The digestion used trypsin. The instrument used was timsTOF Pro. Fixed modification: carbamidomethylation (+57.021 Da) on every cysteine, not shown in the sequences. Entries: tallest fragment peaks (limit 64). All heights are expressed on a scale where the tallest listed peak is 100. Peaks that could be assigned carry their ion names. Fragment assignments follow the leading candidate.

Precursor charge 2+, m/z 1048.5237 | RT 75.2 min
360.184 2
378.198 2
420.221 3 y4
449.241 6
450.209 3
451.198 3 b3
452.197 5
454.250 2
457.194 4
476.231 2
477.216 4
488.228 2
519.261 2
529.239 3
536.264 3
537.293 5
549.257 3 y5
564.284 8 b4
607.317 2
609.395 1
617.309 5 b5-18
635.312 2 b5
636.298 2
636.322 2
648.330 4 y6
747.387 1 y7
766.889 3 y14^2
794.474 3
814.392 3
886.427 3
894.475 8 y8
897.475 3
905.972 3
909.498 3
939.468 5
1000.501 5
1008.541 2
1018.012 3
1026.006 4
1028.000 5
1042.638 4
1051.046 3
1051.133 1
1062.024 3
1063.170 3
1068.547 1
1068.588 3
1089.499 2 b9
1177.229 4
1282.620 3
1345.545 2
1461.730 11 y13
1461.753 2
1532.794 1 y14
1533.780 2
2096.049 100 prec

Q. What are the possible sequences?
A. WTYIAPNQDIFVVESGTR (confidence 99%)